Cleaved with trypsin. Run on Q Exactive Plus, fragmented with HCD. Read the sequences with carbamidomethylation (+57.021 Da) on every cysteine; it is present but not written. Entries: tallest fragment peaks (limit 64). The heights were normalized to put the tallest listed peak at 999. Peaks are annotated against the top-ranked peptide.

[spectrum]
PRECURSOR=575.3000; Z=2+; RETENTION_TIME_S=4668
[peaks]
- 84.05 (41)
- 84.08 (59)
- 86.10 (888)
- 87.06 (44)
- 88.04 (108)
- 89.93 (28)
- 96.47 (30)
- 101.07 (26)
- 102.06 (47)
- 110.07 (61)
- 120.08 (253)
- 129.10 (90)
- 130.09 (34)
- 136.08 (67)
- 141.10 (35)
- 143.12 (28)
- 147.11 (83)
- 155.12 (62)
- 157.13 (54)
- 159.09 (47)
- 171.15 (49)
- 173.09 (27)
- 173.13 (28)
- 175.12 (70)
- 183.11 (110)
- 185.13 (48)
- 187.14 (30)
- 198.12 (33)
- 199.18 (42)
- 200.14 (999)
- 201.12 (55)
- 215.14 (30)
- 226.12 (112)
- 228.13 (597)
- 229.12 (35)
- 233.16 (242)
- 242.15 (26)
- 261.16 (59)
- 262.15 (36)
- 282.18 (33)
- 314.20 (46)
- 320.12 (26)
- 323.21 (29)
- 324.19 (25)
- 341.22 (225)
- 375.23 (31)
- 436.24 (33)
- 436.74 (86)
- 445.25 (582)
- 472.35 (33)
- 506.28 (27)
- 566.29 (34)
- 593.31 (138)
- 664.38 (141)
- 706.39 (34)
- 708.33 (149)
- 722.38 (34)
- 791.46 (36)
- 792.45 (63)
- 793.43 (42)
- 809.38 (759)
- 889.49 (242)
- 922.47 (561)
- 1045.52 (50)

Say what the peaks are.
[(175.12, "y1 +R"), (262.15, "y2 +S"), (375.23, "y3 +L"), (506.28, "y4 +M"), (593.31, "y5 +S"), (708.33, "y6 +D"), (809.38, "y7 +T"), (922.47, "y8 +I"), (228.13, "b2 +NL"), (341.22, "b3 +I"), (323.21, "b3-H2O"), (324.19, "b3-NH3"), (87.06, "a1"), (200.14, "a2"), (566.29, "precursor-H2O++"), (173.13, "internal LS-CO"), (183.11, "internal LS-H2O"), (187.14, "internal IT-CO"), (201.12, "internal LS"), (215.14, "internal IT"), (86.10, "immonium L/I"), (88.04, "immonium D")]

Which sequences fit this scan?
NLITDSMLSR
Probability correct: 0.99

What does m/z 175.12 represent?
The ion y1 accounts for m/z 175.12: the last residue (R), charge 1+.

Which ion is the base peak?
The m/z 200.14 peak is a2, meaning the first 2 residues (NL), charge 1+, minus CO.

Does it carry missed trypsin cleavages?
Missed cleavages: none.

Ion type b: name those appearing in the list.
b2 and b3.